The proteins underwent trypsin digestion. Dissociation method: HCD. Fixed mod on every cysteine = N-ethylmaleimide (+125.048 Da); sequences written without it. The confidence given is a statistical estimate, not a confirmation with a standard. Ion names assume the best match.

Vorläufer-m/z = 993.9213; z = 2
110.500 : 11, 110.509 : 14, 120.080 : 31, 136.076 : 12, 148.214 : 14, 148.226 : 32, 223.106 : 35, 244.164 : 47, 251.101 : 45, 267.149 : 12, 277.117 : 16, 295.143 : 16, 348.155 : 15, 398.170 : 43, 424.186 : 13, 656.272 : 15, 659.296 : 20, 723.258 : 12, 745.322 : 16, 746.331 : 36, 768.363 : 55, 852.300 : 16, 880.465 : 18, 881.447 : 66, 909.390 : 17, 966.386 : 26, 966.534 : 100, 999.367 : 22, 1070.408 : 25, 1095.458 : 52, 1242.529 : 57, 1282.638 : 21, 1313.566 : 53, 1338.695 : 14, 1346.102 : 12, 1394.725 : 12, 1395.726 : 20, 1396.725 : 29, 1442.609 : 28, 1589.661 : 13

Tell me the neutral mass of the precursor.
In daltons, 1985.828, from (m/z − 1.00728) × 2.

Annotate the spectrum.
{"244.164": "y(2)", "659.296": "y(6)", "746.331": "y(7)", "909.390": "y(8)", "1095.458": "y(10)", "1242.529": "y(11)", "1313.566": "y(12)", "1442.609": "y(13)", "1589.661": "y(14)", "251.101": "b(2)", "398.170": "b(3)", "745.322": "b(6)", "656.272": "b(5)-18", "223.106": "a(2)", "267.149": "internal FF-28", "277.117": "internal FE", "295.143": "internal FF", "348.155": "internal FEA", "424.186": "internal FFE", "120.080": "Imm-F", "136.076": "Imm-Y"}

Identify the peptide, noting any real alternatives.
SYFFEAFEGYSGQDDPK, probability 99%

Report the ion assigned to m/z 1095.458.
The identity of the m/z 1095.458 peak is y(10): the last 10 residues (EGYSGQDDPK), charge 1+.